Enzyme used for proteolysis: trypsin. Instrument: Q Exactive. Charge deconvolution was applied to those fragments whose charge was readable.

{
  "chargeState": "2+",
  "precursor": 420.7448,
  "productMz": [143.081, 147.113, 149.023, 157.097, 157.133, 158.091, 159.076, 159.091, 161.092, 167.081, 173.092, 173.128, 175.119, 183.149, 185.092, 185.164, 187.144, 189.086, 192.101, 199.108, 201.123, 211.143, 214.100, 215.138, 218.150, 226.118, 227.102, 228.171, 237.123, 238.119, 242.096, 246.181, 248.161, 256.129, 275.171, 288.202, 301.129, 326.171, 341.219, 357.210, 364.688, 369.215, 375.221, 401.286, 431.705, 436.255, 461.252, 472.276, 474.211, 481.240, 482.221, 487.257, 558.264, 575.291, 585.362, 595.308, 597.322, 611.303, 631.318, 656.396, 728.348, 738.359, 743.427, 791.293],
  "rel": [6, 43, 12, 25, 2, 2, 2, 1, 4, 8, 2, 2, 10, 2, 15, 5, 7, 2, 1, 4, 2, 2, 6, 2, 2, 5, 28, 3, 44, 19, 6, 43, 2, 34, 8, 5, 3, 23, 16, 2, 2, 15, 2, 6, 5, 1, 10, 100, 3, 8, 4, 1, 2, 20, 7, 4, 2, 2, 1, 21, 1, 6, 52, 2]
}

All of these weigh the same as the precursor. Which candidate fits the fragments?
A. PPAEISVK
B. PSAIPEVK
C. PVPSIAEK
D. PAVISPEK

PSAIPEVK, option B.

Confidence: 99%
Peaks accounted for: 147.113 is y1 +K | 246.181 is y2 +V | 375.221 is y3 +E | 472.276 is y4 +P | 585.362 is y5 +I | 656.396 is y6 +A | 743.427 is y7 +S | 185.092 is b2 +PS | 256.129 is b3 +A | 369.215 is b4 +I | 595.308 is b6 +PE | 228.171 is y2-H2O | 357.210 is y3-H2O | 167.081 is b2-H2O | 238.119 is b3-H2O | 157.097 is a2 | 341.219 is a4 | 159.076 is int. SA | 183.149 is int. IP-CO | 199.108 is int. PE-CO | 211.143 is int. IP | 227.102 is int. PE | 326.171 is int. PEV